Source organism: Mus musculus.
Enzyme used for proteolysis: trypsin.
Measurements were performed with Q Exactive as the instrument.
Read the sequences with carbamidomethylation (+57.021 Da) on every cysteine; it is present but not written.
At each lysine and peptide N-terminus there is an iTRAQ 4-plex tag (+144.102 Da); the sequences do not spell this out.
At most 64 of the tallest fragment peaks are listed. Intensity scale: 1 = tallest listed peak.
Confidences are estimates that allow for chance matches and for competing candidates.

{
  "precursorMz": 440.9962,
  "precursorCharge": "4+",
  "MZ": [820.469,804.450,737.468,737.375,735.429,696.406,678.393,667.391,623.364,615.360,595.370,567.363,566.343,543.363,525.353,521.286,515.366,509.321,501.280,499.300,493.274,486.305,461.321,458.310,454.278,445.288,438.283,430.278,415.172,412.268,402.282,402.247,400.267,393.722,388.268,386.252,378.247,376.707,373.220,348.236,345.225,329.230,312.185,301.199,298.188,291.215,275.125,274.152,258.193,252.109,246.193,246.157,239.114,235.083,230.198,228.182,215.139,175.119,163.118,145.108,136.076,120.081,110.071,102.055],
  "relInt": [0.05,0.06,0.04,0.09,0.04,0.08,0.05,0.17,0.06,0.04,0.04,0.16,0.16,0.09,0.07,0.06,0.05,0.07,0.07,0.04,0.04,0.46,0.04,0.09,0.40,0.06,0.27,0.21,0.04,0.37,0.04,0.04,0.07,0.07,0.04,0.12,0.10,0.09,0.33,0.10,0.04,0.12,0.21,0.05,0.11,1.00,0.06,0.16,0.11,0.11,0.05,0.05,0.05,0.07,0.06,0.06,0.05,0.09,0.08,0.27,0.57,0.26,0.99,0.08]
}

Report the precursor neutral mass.
1759.956 Da, calculated as (m/z − 1.00728) × 4.

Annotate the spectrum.
m/z 291.215: y1 +K
m/z 438.283: y2 +F
m/z 509.321: y3 +A
m/z 566.343: y4 +G
m/z 667.391: y5 +T
m/z 804.450: y6 +H
m/z 258.193: b1 +L
m/z 329.230: b2 +A
m/z 430.278: b3 +T
m/z 543.363: b4 +L
m/z 820.469: b6 +YN
m/z 393.722: y6-H2O^2+
m/z 412.268: b3-H2O
m/z 525.353: b4-H2O
m/z 230.198: a1
m/z 402.282: a3
m/z 515.366: a4
m/z 215.139: internal-TL
m/z 239.114: internal-HT
m/z 252.109: internal-NH
m/z 275.125: internal-HH
m/z 415.172: internal-YNH
m/z 110.071: Imm-H
m/z 120.081: Imm-F
m/z 136.076: Imm-Y
m/z 145.108: whole tag

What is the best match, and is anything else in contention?
LATLYNHHTGAFK, probability 99%